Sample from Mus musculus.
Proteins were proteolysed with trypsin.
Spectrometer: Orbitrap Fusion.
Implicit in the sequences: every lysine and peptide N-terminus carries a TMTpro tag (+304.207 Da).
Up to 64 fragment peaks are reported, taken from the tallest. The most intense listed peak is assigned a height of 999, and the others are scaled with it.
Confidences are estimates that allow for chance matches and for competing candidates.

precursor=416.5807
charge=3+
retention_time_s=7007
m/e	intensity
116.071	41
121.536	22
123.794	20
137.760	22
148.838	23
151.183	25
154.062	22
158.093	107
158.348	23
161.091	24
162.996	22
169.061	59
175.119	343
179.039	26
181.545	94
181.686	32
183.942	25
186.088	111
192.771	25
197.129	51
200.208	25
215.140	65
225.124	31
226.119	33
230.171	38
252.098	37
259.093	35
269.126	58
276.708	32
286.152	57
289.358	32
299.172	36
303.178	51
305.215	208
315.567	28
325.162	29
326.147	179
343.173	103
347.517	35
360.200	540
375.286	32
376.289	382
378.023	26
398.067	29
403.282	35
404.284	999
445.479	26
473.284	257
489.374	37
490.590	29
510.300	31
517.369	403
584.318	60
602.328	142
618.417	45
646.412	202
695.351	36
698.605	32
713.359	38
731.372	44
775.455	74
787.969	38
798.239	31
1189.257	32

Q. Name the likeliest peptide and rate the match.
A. VLEELGQR, very strong

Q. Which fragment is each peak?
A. 158.093 [y1-NH3], 175.119 [y1], 186.088 [int GQ], 259.093 [int EE], 286.152 [y2-NH3], 299.172 [int LGQ], 303.178 [y2], 305.215 [intact tag], 343.173 [y3-NH3], 360.200 [y3], 376.289 [a1], 404.284 [b1], 473.284 [y4], 489.374 [a2], 517.369 [b2], 584.318 [y5-H2O], 602.328 [y5], 618.417 [a3], 646.412 [b3], 713.359 [y6-H2O], 731.372 [y6], 775.455 [b4]